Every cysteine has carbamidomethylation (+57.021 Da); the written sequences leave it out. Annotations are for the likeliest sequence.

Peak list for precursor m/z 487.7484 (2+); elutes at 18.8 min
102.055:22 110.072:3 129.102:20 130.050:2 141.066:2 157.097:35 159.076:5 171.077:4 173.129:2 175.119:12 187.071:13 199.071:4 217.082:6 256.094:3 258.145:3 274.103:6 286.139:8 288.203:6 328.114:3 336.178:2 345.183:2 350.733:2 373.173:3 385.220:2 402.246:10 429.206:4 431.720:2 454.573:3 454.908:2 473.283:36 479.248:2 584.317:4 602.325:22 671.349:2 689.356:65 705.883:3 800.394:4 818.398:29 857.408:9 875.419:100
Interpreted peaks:
175.119 y1
288.203 y2
402.246 y3
473.283 y4
602.325 y5
689.356 y6
345.183 y6++
818.398 y7
875.419 y8
157.097 b2
286.139 b3
373.173 b4
385.220 y3-NH3
584.317 y5-H2O
671.349 y6-H2O
336.178 y6-H2O++
857.408 y8-H2O
429.206 y8-H2O++
129.102 a2
258.145 a3
159.076 int(GE-CO)
187.071 int(GE)
199.071 int(ES-H2O)
217.082 int(ES)
256.094 int(GES-H2O)
274.103 int(GES)
102.055 Imm-E
Top candidate: VGESEANIR
Estimated confidence: near certain, 99%
Not ruled out: none in contention
Modifications: none; Elemental formula: C39H67N13O16; Calculated monoisotopic mass: 973.4829 Da; Share of listed intensity explained: 92%; Bond coverage: 8 of 8; Protein: Vesicle-fusing ATPase (NSF, P46459); Precursor neutral mass: 973.482 Da; Cleavage: one end was not made by the enzyme; Order not shown by the fragments: none

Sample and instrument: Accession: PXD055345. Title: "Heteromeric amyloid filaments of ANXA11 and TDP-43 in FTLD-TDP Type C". This sample is of Homo sapiens origin. The sample: material: prefrontal cortex, sarkosyl-insoluble filament extract; clinical group: FTLD-TDP type C; extract: sarkosyl-insoluble, chymotrypsin digest; fraction: 1. Proteolytic enzyme: chymotrypsin. Spectra were recorded on Q Exactive Plus using HCD fragmentation.